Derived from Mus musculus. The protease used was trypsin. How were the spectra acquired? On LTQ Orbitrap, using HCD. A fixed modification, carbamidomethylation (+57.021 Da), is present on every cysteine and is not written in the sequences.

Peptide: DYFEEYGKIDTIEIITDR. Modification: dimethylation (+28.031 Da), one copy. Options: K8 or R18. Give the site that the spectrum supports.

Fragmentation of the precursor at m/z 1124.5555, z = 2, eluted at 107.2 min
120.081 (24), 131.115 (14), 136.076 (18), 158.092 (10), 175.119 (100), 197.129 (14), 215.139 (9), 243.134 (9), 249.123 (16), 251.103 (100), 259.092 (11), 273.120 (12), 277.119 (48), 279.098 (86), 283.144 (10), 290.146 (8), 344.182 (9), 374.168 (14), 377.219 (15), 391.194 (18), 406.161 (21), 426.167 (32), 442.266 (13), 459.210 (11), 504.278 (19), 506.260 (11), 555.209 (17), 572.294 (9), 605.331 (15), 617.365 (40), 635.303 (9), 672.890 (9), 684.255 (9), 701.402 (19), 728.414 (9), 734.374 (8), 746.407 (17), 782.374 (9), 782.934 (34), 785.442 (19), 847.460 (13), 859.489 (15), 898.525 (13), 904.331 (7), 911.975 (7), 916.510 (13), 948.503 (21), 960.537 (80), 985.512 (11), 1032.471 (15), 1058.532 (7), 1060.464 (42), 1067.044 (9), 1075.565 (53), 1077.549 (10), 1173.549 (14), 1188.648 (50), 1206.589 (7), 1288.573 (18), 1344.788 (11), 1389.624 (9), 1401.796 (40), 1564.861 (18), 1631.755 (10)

The position is K8, as in DYFEEYGK(me2)IDTIEIITDR. y1 at 175.119, y8 at 960.537 and y9 at 1075.565 can be matched with the modification on K8, but not with it on R18.

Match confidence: strong
Ion assignments:
120.08  F immonium
136.08  Y immonium
158.09  y1-NH3
175.12  y1
197.13  int. TI-H2O
215.14  int. TI
243.13  int. IE
249.12  int. FE-CO
251.10  a2
259.09  int. EE
273.12  y2-NH3
277.12  int. FE
279.10  b2
290.15  y2
344.18  int. TIE
374.17  y3-NH3
377.22  int. YGK(me2)
391.19  y3
406.16  int. FEE
426.17  b3
442.27  int. GK(me2)ID
459.21  int. DTIE
504.28  y4
506.26  int. EYGK(me2)
555.21  b4
617.37  y5
672.89  y11²⁺
684.26  b5
701.40  y12²⁺
746.41  y6
782.93  y13²⁺
847.46  y14²⁺
859.49  y7
904.33  b7
911.98  y15²⁺
960.54  y8
985.51  y16²⁺
1032.47  a8
1058.53  y9-NH3
1060.46  b8
1067.04  y17²⁺
1075.57  y9
1173.55  b9
1188.65  y10
1288.57  b10
1344.79  y11
1389.62  b11
1401.80  y12
1564.86  y13
1631.76  b13